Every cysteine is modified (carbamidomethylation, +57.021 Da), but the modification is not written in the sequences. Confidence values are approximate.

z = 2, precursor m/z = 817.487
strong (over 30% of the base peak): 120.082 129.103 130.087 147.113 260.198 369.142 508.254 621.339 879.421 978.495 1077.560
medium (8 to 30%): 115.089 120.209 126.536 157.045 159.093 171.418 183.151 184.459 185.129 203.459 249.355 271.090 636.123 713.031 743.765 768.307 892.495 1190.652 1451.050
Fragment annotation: 147.113 = y1, 260.198 = y2, 508.254 = b5, 621.339 = b6, 879.421 = b8, 978.495 = b9, 1077.560 = b10, 1190.652 = b11, 129.103 = y1-H2O, 130.087 = y1-NH3, 185.129 = a2
Putative IDs:
1. (fo)-ALTGHLEEVVLALLK [50%]
2. ALT(fo)GHLEEVVLALLK [35%]
The fragments leave the site open.
Neutral mass: 1632.959 Da

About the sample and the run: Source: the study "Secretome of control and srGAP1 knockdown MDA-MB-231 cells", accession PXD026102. Biological source: Homo sapiens. Recorded for this sample: strain: MDA-MB-231; material: conditioned medium (secretome); health: breast cancer; time: 48 h conditioning. Digestion was done with trypsin. Spectra were acquired on Q Exactive HF.